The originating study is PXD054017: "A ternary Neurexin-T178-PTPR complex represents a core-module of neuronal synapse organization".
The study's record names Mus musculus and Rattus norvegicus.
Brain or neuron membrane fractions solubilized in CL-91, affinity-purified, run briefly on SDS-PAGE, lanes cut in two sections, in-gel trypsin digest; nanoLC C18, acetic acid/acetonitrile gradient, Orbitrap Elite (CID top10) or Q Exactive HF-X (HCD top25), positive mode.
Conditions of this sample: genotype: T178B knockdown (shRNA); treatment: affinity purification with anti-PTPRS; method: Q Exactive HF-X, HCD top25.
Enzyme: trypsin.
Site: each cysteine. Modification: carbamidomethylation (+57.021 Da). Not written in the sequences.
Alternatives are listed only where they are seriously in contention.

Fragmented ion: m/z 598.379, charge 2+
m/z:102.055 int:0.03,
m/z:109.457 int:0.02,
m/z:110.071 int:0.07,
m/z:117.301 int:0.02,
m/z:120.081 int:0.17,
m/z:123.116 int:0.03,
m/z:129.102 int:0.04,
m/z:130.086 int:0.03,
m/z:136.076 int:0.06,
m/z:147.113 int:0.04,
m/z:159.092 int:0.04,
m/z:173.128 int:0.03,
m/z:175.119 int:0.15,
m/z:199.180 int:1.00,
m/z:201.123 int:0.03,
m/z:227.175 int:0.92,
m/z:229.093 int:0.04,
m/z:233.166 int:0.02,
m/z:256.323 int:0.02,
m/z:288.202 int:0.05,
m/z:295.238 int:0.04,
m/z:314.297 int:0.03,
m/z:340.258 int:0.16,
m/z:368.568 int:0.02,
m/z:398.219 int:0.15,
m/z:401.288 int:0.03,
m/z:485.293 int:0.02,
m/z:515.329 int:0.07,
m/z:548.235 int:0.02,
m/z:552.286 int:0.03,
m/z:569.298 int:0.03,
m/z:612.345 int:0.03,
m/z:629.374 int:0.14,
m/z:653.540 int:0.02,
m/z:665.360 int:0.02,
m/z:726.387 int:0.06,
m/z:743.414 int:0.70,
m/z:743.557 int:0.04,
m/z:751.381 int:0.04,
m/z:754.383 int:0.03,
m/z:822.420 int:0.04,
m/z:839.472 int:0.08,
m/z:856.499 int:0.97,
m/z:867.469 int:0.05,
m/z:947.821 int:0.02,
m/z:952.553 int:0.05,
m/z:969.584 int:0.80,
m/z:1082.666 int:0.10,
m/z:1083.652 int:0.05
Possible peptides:
1. ILILNNNLLR - high
PTMs: none
Molecular formula: C54H98N16O14
Calculated monoisotopic mass: 1194.7448 Da
Explained intensity: 81%
Backbone bonds with an ion: 9 of 9
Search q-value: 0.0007
Order not fixed by the main ion series: none
Peak labels: 175.119 (y1) | 199.180 (a2) | 227.175 (b2) | 229.093 (NN internal) | 288.202 (y2) | 340.258 (b3) | 401.288 (y3) | 485.293 (y8^2+) | 515.329 (y4) | 612.345 (y5-NH3) | 629.374 (y5) | 726.387 (y6-NH3) | 743.414 (y6) | 839.472 (y7-NH3) | 856.499 (y7) | 952.553 (y8-NH3) | 969.584 (y8) | 1082.666 (y9)